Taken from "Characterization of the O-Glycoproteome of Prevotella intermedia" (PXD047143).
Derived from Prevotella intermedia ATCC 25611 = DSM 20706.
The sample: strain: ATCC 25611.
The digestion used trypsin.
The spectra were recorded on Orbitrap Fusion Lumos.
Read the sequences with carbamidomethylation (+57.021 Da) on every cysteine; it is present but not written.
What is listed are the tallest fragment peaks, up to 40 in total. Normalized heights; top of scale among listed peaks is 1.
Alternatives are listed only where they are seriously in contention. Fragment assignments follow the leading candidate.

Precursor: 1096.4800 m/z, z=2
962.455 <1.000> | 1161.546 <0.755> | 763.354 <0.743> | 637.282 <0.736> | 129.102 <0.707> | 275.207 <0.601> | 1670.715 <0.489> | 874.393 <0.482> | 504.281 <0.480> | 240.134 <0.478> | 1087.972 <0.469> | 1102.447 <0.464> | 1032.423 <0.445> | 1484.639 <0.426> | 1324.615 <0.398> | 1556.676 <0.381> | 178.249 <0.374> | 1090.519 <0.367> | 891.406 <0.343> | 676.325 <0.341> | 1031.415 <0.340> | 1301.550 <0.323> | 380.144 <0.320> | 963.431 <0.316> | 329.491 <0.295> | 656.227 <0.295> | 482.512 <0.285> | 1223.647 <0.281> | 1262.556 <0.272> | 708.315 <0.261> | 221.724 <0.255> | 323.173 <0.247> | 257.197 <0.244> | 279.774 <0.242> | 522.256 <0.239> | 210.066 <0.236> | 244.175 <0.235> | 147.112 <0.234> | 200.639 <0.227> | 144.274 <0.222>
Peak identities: 147.112 y1 +K; 275.207 y2 +K; 504.281 y4 +ND; 676.325 y6 +GD; 763.354 y7 +S; 891.406 y8 +Q; 962.455 y9 +A; 1090.519 y10 +Q; 1161.546 y11 +A; 1324.615 y12 +Y; 1484.639 y13 +C; 1670.715 y15 +DA; 1032.423 y18++ +ETY; 522.256 b4; 637.282 b5 +D; 708.315 b6 +A; 1031.415 b8 +CY; 1102.447 b9 +A; 1301.550 b11 +QA; 129.102 y1-H2O; 257.197 y2-H2O; 874.393 y8-NH3; 240.134 b2-H2O; 1087.972 precursor-NH3++; 380.144 int(TYD)
Proposed sequence: KETYDACYAQAQSGDNDKK
ID confidence: very high
Modified residues: only the fixed ones; Elemental formula: C90H138N26O36S; Calculated monoisotopic mass: 2190.9488 Da; Cleavages seen: 14 of 18; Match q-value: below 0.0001; Protein match: Polyribonucleotide nucleotidyltransferase (pnp, A0A2M8M989); Measured neutral mass: 2190.945 Da; Order taken from the database: E2-Y4, G14-D15, N16-D17